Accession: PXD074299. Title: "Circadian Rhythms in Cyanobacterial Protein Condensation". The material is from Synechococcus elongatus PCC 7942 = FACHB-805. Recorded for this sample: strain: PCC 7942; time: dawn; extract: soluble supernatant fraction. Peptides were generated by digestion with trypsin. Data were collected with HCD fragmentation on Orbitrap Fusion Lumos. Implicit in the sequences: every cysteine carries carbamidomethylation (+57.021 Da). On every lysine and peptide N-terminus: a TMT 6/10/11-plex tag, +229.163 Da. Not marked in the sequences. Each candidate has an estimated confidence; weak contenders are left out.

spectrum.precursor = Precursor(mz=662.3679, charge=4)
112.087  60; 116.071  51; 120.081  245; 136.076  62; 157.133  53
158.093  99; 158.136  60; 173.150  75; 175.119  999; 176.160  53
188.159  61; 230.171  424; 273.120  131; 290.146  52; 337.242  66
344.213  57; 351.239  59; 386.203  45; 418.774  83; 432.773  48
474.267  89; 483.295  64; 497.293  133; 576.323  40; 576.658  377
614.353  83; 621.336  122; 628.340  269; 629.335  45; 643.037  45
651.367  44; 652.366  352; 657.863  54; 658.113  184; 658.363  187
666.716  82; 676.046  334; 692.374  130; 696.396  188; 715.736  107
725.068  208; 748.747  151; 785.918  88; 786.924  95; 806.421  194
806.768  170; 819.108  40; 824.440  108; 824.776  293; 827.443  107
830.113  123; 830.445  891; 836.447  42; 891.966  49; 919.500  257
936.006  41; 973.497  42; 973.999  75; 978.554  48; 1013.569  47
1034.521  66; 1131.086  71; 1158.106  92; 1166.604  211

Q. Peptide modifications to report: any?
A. No, none.

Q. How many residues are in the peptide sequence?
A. It contains 16 residues.

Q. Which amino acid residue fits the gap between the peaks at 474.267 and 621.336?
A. Observed 147.069, residue mass 147.068, matched to phenylalanine (F).

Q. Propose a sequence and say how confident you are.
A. NKYEFDKDLNAFALDR
Est. probability: 99%
Runners-up: none found

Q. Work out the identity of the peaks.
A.
ion	m/z
y1 +R	175.119
y2 +D	290.146
y4 +AL	474.267
y5 +F	621.336
y6 +A	692.374
y7 +N	806.421
y8 +L	919.500
y9 +D	1034.521
y10++ +K	696.396
y12++ +FD	827.443
y13++ +E	891.966
y14++ +Y	973.497
b1 +N	344.213
b2++ +K	351.239
b3++ +Y	432.773
b4++ +E	497.293
b6++ +FD	628.340
b8+++ +KD	576.658
b9+++ +L	614.353
b10+++ +N	652.366
b11++ +A	1013.569
b11+++	676.046
b12+++ +F	725.068
b13+++ +A	748.747
y1-NH3	158.093
y2-NH3	273.120
y3-NH3	386.203
prec-H2O++++	657.863
prec-NH3++++	658.113
immonium R-NH3	112.087
immonium F	120.081
immonium Y	136.076
tag ion	230.171
prec-NH3++++ isotope	658.363
y14++ isotope	973.999

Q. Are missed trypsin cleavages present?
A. The enzyme failed to cut after K2 and K7, giving a count of 2.

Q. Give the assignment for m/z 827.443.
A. m/z 827.443 is assigned as y12++, that is, the last 12 residues (FDKDLNAFALDR), charge 2+.

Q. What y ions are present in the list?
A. y1, y2, y4, y5, y6, y7, y8, y9, y10, y12, y13 and y14.